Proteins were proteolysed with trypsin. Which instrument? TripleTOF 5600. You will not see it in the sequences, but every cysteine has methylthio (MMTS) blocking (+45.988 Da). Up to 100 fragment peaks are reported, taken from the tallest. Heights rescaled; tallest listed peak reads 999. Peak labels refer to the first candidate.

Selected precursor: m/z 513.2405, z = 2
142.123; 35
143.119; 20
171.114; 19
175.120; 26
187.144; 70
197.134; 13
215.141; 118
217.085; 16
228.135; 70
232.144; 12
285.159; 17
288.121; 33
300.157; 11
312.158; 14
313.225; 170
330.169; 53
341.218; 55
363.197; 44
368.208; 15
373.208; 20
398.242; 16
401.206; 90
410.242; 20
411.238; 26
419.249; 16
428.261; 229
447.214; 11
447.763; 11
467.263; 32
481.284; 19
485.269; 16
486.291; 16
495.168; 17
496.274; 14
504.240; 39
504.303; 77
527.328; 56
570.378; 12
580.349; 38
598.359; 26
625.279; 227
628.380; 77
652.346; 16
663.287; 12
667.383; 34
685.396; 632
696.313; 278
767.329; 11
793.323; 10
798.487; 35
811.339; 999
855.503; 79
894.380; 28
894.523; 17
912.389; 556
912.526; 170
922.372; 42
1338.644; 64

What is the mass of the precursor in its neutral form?
(m/z − 1.00728) × 2 = 1024.466 Da.

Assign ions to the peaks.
{"175.120": "y1+", "363.197": "y3+", "625.279": "y5+", "696.313": "y6+", "811.339": "y7+", "912.389": "y8+", "215.141": "b2+", "330.169": "b3+", "401.206": "b4+", "663.287": "b6+", "495.168": "y4-NH3+", "793.323": "y7-H2O+", "894.380": "y8-H2O+", "197.134": "b2-H2O+", "312.158": "b3-H2O+", "496.274": "b5-H2O+", "187.144": "a2+", "373.208": "a4+", "504.240": "parent-H2O++", "217.085": "int. TD", "288.121": "int. TDA", "300.157": "int. DAL"}

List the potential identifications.
ITDALCSTR
Conf.: high, 99%

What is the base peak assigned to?
The signal at m/z 811.339 corresponds to y7+, namely the last 7 residues (DALCSTR), charge 1+.

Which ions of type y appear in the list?
y1, y3, y5, y6, y7 and y8.